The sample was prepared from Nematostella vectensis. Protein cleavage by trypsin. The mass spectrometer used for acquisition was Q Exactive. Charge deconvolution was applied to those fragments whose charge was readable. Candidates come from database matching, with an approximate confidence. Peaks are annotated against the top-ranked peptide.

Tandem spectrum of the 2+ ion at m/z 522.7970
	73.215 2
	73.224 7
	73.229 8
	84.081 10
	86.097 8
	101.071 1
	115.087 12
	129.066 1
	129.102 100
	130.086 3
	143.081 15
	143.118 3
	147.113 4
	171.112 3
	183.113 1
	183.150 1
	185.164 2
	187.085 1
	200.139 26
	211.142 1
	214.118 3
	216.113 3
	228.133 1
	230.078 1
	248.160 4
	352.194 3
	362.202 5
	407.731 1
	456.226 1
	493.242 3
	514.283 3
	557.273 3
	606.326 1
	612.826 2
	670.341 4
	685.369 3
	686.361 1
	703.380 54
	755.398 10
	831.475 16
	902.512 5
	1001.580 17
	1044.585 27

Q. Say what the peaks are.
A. y1 147.113, y2 248.160, y3 362.202, y4 493.242, y5 606.326, y6 703.380, y6(2+) 352.194, y7 831.475, y8 902.512, b1 143.081, b2 214.118, y1-18 129.102, y1-17 130.086, y6-18 685.369, y7-17(2+) 407.731, a1 115.087, parent-17(2+) 514.283, parent 1044.585, int(PLMN) 456.226, int(PLMNT) 557.273, imm. K-17 84.081, imm. L/I 86.097

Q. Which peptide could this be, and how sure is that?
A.
1) [Carbamyl]-VAKPLMNTK: strong

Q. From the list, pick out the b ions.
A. b1 and b2.

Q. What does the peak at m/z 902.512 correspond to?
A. For m/z 902.512, the assignment is y8: the last 8 residues (AKPLMNTK), charge 1+.